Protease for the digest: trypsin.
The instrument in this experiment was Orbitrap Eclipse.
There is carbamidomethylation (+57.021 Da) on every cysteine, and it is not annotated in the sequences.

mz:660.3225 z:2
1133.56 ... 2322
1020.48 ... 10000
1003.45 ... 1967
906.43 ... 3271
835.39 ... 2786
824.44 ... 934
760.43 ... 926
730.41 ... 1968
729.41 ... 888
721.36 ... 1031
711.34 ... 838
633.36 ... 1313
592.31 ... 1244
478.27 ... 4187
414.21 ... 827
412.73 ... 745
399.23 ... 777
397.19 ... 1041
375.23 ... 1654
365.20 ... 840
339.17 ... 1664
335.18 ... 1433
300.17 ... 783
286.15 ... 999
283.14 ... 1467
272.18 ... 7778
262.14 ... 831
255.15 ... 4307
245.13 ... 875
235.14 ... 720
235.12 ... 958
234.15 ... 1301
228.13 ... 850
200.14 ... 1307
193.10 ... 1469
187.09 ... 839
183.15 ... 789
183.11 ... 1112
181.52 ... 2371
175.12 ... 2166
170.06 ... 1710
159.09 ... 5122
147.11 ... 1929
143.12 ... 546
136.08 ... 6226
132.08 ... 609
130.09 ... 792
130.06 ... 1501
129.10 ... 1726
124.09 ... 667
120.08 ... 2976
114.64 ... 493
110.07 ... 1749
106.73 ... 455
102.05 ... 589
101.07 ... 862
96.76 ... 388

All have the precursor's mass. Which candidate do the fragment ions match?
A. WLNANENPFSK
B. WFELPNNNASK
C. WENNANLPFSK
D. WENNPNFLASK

Result: A, WLNANENPFSK. b and y ions with a match: 11 for A, 3 for B, 4 for C and 3 for D.

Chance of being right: 0.99
Fragment annotation:
1020.48	y9
272.18	a2
159.09	W immonium
478.27	y4
906.43	y8
120.08	F immonium
835.39	y7
1133.56	y10
1003.45	y9-NH3
147.11	y1
129.10	y1-H2O
234.15	y2
592.31	y5
397.19	b3-NH3
721.36	y6
245.13	int PF
228.13	int LN
414.21	b3
130.09	y1-NH3
300.17	b2
102.05	E immonium